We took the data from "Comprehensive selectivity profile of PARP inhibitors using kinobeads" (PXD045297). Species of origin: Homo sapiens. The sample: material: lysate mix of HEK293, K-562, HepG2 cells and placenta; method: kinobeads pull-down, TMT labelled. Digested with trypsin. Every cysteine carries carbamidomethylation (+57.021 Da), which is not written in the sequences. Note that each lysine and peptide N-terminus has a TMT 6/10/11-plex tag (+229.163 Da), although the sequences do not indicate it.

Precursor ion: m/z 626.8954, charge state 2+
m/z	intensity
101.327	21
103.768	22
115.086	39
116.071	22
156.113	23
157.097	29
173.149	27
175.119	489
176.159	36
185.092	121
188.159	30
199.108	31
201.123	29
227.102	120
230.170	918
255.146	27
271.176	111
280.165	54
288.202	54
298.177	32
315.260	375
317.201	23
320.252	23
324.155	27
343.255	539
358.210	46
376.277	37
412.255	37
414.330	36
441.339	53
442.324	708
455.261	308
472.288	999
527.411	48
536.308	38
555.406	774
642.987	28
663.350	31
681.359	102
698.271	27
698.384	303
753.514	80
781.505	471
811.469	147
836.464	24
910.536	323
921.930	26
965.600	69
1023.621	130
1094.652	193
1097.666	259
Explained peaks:
ion	m/z
y1	175.12
y2	288.20
y4	472.29
y6	698.38
y7	811.47
y8	910.54
b1	343.26
b2	442.32
b3	555.41
b5	781.51
y2-NH3	271.18
y3-NH3	358.21
y4-NH3	455.26
y6-NH3	681.36
a1	315.26
a2	414.33
a3	527.41
int. PS-CO	157.10
int. PS	185.09
int. PE-CO	199.11
int. SI	201.12
int. PE	227.10
int. PSI-H2O	280.17
int. PSI	298.18
int. PEP	324.16
tag ion	230.17
Candidate: IVLPEPSIR
Posterior probability: 99%
Other possibilities: none in contention
Elemental formula: C55[13C]4H102N13[15N]O15
Theoretical neutral mass: 1251.7754 Da
Error: +0.7 ppm
Measured neutral mass: 1251.776 Da
Stretches of unproven order: P4-E5, P6-S7